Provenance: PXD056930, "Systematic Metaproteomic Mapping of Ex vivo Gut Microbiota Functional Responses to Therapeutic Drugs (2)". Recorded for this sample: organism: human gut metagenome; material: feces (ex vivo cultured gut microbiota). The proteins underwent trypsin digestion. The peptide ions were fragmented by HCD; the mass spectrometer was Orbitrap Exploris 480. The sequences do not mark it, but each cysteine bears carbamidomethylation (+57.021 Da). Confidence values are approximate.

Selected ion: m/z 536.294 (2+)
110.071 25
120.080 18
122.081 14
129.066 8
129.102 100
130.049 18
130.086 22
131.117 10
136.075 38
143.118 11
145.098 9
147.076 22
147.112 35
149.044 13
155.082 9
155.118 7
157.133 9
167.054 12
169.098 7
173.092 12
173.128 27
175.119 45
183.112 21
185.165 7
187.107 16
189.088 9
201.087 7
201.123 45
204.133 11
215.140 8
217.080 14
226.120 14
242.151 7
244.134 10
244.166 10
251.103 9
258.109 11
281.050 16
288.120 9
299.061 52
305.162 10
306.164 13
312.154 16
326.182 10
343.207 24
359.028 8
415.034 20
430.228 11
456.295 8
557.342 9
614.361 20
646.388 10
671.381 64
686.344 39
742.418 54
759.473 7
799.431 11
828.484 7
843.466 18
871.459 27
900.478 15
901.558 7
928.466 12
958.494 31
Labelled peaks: 175.119 [y1], 343.207 [y3], 456.295 [y4], 557.342 [y5], 614.361 [y6], 671.381 [y7], 742.418 [y8], 871.459 [y9], 958.494 [y10], 201.123 [b2], 326.182 [y3-NH3], 183.112 [b2-H2O], 312.154 [b3-H2O], 173.128 [a2], 258.109 [int EAG], 288.120 [int SEA]
Best candidate: LSEAGGTLPAR - firm
PTMs: none
Elemental formula: C45H78N14O16
Share of listed intensity explained: 35%
Neutral mass: 1070.573 Da